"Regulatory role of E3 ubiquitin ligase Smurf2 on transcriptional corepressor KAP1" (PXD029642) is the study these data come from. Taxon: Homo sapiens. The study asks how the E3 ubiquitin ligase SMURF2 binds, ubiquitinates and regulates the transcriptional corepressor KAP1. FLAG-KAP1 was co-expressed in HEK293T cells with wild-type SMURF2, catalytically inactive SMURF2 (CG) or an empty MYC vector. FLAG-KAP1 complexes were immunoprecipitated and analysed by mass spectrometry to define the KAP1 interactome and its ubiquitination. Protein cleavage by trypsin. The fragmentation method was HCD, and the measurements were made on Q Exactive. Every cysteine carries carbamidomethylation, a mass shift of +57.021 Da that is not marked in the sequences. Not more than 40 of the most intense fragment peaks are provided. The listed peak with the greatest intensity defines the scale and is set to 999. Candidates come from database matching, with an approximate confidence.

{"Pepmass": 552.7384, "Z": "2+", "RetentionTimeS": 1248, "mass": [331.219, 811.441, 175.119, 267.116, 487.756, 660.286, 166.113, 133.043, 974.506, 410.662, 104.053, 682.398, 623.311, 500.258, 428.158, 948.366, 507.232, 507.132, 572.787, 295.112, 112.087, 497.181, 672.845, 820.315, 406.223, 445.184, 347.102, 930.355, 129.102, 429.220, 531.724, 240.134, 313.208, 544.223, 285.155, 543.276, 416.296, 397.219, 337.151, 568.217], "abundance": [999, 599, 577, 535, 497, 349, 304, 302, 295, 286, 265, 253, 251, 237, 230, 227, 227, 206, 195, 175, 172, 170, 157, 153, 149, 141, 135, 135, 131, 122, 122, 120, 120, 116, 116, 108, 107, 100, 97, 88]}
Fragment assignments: immonium R-NH3 = 112.087, immonium C(cam) = 133.043, y1+ = 175.119, a3+ = 240.134, y2-H2O+ = 313.208, y2+ = 331.219, int(CAD) = 347.102, y6-NH3++ = 410.662, b4+ = 428.158, y3-NH3+ = 429.220, y4-NH3+ = 500.258, int(CCAD) = 507.132, precursor-NH3++ = 544.223, y5-NH3+ = 660.286, y6-NH3+ = 820.315, b8+ = 930.355
Shortlist:
#1 [-17.0265]-QGVCCADRR, probability 90%
Molecular formula: C41H69N17O15S2
Theoretical neutral mass: 1103.4600 Da
Precursor mass error: +2.0 ppm
Matched intensity: 45%
Bonds covered: 3 of 8
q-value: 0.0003
Organism: Homo sapiens
Precursor neutral mass: 1103.462 Da
Order taken from the database: Q1-C4, C5-D7